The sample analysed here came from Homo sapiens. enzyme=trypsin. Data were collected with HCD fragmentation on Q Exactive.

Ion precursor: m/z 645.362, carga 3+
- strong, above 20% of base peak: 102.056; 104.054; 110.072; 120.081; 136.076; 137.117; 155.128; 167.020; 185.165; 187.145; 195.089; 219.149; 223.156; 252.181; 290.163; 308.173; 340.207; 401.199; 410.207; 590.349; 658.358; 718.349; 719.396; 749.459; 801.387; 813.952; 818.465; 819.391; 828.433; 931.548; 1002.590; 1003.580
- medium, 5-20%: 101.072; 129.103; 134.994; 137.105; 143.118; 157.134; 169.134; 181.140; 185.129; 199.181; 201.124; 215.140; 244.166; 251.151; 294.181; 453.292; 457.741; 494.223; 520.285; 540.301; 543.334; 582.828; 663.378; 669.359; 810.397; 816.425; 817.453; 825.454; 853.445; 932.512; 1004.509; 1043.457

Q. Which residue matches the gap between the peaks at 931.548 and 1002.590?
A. The residue mass of alanine (A) is 71.037, which matches the gap of 71.042.

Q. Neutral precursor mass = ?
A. 1933.064 Da, found by subtracting 1.00728 from the m/z and multiplying the difference by 3.

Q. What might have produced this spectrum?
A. {"HGLPPSETIAIVEHINAK[+8.0142]": 0.99}

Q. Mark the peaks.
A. 155.128 -> y1; 340.207 -> y3; 453.292 -> y4; 590.349 -> y5; 719.396 -> y6; 818.465 -> y7; 931.548 -> y8; 1002.590 -> y9; 813.952 -> y15++; 195.089 -> b2; 308.173 -> b3; 718.349 -> b7; 819.391 -> b8; 410.207 -> b8++; 137.117 -> y1-H2O; 290.163 -> b3-H2O; 801.387 -> b8-H2O; 401.199 -> b8-H2O++; 457.741 -> b9-H2O++; 157.134 -> internal-IA-CO; 185.129 -> internal-IA; 187.145 -> internal-TI-CO; 215.140 -> internal-TI; 223.156 -> internal-HI-CO; 251.151 -> internal-HI; 102.056 -> imm. E; 110.072 -> imm. H